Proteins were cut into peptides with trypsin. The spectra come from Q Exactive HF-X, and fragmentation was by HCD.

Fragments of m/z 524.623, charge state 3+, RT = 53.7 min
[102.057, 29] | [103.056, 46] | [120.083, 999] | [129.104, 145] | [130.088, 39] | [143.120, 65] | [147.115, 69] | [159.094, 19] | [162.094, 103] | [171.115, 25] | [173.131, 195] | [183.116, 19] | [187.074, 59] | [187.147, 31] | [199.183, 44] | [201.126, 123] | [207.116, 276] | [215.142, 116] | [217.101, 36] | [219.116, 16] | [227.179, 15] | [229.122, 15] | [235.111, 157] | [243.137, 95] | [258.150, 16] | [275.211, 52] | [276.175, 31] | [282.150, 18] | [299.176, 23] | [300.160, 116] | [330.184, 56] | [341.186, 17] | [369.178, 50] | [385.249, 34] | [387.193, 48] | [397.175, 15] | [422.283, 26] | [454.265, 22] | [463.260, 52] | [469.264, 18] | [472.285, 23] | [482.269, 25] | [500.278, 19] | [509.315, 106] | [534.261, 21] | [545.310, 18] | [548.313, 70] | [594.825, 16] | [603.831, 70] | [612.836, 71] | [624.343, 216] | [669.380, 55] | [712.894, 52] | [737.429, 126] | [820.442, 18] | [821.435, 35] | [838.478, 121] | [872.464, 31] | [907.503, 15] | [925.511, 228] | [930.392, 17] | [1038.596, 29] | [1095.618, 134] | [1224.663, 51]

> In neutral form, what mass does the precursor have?
Taking the proton mass 1.00728 off the m/z and then multiplying by 3 gives 1570.847 Da.

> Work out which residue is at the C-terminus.
The residue is lysine (K).

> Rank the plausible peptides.
FSLEGLSTIDSFKK (very high)

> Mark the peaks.
y1 (147.115); y2 (275.211); y3 (422.283); y4 (509.315); y5 (624.343); y6 (737.429); y7 (838.478); y8 (925.511); y8(2+) (463.260); y9 (1038.596); y10 (1095.618); y10(2+) (548.313); y11 (1224.663); y11(2+) (612.836); y12(2+) (669.380); y13(2+) (712.894); b2 (235.111); b5 (534.261); y1-H2O (129.104); y1-NH3 (130.088); y8-H2O (907.503); y11-H2O(2+) (603.831); b2-H2O (217.101); b3-H2O (330.184); a2 (207.116); int. GL-CO (143.120); int. GL (171.115); int. SL-CO (173.131); int. SL-H2O (183.116); int. EG (187.074); int. TI-CO (187.147); int. SL (201.126); int. TI (215.142); int. ID (229.122); int. LE (243.137); int. GLS (258.150); int. FK (276.175); int. LEG-H2O (282.150); int. LEG (300.160); int. SLEG (387.193); immonium E (102.057); immonium F (120.083)

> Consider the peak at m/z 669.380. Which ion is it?
m/z 669.380, ion y12(2+), the last 12 residues (LEGLSTIDSFKK), charge 2+.

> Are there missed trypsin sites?
1 altogether: after K13.